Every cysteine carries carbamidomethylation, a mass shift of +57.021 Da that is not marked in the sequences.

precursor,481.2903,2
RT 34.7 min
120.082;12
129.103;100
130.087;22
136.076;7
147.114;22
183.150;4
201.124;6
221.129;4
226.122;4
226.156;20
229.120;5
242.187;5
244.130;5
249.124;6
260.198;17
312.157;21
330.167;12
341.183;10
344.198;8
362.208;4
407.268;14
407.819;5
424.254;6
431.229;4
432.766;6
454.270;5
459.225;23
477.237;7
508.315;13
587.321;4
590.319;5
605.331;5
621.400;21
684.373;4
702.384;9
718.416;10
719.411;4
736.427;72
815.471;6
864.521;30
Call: PKDLTFLK
Probability correct: 99%
Precursor error: +1.7 ppm | Cleavages seen: 7 of 7 | Protein: Tyrosine-protein kinase BTK (BTK, Q06187) | Taxon: Homo sapiens
Identified fragments: 120.082 [immonium F], 129.103 [y1-H2O], 130.087 [y1-NH3], 147.114 [y1], 201.124 [int. DL-CO], 221.129 [int. TF-CO], 226.156 [b2], 229.120 [int. DL], 242.187 [y2-H2O], 244.130 [int. KD], 249.124 [int. TF], 260.198 [y2], 312.157 [int. DLT-H2O], 330.167 [int. DLT], 341.183 [b3], 344.198 [int. LTF-H2O], 362.208 [int. LTF], 407.268 [y3], 424.254 [y7-NH3++], 432.766 [y7++], 454.270 [b4], 477.237 [int. DLTF], 508.315 [y4], 621.400 [y5], 684.373 [b6-H2O], 702.384 [b6], 718.416 [y6-H2O], 736.427 [y6], 815.471 [b7], 864.521 [y7]

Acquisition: Sample organism: Homo sapiens. Fragmentation type: HCD.